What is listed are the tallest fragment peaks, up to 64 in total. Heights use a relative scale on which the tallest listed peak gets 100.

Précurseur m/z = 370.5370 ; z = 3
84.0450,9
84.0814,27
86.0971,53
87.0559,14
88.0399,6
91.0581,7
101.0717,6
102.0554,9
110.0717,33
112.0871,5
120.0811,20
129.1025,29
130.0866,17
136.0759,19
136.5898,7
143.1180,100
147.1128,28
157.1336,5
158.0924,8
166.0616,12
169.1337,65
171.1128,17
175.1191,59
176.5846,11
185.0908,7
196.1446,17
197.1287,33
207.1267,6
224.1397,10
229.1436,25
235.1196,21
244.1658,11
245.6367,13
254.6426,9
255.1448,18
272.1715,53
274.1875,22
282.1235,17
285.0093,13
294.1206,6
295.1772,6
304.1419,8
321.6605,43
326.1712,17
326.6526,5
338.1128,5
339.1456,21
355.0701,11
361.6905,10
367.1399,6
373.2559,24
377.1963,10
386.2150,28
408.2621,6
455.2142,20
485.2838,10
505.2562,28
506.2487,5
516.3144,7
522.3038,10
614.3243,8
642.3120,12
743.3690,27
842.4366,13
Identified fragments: 175.1191 (y1+) | 272.1715 (y2+) | 136.5898 (y2++) | 386.2150 (y3+) | 485.2838 (y4+) | 614.3243 (y5+) | 743.3690 (y6+) | 842.4366 (y7+) | 171.1128 (b2+) | 158.0924 (y1-NH3+) | 255.1448 (y2-NH3+) | 143.1180 (a2+) | 326.1712 (PVE internal) | 455.2142 (PVEE internal) | 84.0450 (E-H2O immonium) | 86.0971 (L/I immonium) | 87.0559 (N immonium) | 102.0554 (E immonium) | 112.0871 (R-NH3 immonium)
Top candidate: GIPVEEVNPR
P(correct): 99%
Elemental formula: C48H80N14O16 | Calculated monoisotopic mass: 1108.5877 Da | Matched intensity: 40% | From protein: Sodium/potassium-transporting ATPase subunit alpha (eat-6, Q27461) | Taxon: Caenorhabditis elegans | Residues the ladder does not order: G1-I2

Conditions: Species listed for the study: Caenorhabditis elegans and Homo sapiens. Protease used: trypsin. Instrument used: Q Exactive HF. Fragmentation used: HCD.